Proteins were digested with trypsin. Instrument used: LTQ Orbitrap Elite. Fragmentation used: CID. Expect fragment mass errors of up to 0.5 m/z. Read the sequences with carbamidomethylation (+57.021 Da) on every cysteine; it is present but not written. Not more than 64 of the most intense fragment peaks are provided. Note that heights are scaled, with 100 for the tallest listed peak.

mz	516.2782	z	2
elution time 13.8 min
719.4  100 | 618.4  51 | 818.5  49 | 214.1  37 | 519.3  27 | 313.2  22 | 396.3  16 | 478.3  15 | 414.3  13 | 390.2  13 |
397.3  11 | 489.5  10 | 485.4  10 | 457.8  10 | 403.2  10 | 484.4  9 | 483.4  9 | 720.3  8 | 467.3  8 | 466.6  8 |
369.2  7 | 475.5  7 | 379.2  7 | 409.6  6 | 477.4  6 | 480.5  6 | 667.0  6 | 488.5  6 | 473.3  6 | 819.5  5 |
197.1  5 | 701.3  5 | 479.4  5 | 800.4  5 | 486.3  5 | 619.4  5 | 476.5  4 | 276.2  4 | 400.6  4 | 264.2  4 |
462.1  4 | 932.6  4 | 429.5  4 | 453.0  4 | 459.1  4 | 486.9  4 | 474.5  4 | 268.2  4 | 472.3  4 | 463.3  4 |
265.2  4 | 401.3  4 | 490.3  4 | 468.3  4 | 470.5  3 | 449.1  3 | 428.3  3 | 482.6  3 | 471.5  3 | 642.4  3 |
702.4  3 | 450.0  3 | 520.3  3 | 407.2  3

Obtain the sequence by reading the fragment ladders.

The uncharged mass of the precursor at m/z 516.2782 (2+) is 1030.542 Da.

Here is the y series, read from the C-terminus and starting from water plus a proton (19.018):
y2 276.2: +257.2 = tentatively A + W, or C(+57.02) + P, or E + K/Q, or R + T, order unknown
y3 390.2: +114.0 = N
y4 519.3: +129.1 = E
y5 618.4: +99.1 = V
y6 719.4: +101.0 = T
y7 818.5: +99.1 = V
y8 932.6: +114.1 = N
Last y ion to MH+: 98.9 = V

The b series is read from the N-terminus and starts from a proton (1.007):
b2 214.1: +213.1 = tentatively G + R, or N + V, order unknown
b3 313.2: +99.1 = V
b4 414.3: +101.1 = T
b6 642.4: +228.1 = tentatively D + L/I, or E + V, or M + P, or N + N, order unknown
From the last b ion to the whole peptide (MH+ - H2O): 371.1 = a gap (residues unknown)

That gives VNVTVEN[gap 257.2]; these steps do not settle the rest.

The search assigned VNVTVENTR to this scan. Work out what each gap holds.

257.2: TR, 257.149 by calculation
Total: 1030.541 Da calculated, 1030.542 Da from the precursor.

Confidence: 99%
Peaks accounted for:
| m/z | ion |
|---|---|
| 197.1 | b2-NH3 |
| 214.1 | b2 |
| 276.2 | y2 |
| 313.2 | b3 |
| 390.2 | y3 |
| 396.3 | b4-H2O |
| 414.3 | b4 |
| 457.8 | y8-H2O^2 |
| 519.3 | y4 |
| 520.3 | y4 13C |
| 618.4 | y5 |
| 619.4 | y5 13C |
| 642.4 | b6 |
| 701.3 | y6-H2O |
| 719.4 | y6 |
| 720.3 | y6 13C |
| 800.4 | y7-H2O |
| 818.5 | y7 |
| 819.5 | y7 13C |
| 932.6 | y8 |